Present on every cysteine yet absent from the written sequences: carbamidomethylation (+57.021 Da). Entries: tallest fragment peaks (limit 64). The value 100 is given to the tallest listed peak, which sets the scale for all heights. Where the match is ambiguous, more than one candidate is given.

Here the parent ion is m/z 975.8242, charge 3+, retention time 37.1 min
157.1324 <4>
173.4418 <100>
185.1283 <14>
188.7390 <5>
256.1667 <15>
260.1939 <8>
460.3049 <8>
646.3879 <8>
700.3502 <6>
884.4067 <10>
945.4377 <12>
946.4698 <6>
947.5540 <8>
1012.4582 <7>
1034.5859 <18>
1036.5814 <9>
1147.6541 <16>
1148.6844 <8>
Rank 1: IAALEEGEAGIAM(ox)SSGM(ox)GAISSTLWTVLK
Conf.: 0.90
Chemical formula: C126H209N31O44S2
Calculated mass: 2924.4511 Da
Error: -0.1 ppm
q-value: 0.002
Protein match: L-methionine gamma-lyase (FN1419, Q8RDT4)
Organism: Fusobacterium nucleatum
Observed mass: 2924.451 Da
Residues the ladder does not order: I1-A2, L4-A19, S22-L24, T26-V27, L28-K29
Assigned peaks: a_2 (157.1324); b_2 (185.1283); b_3 (256.1667); y_2 (260.1939); y_4 (460.3049); y_5 (646.3879); y_8 (947.5540); y_9 (1034.5859); y_10 (1147.6541)

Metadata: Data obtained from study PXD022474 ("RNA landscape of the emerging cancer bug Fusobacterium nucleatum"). Sample from Fusobacterium nucleatum subsp. nucleatum ATCC 23726. Conditions of this sample: strain: ATCC 23726. The digesting enzyme was trypsin. Tandem mass spectra were obtained on Orbitrap Fusion by means of HCD fragmentation.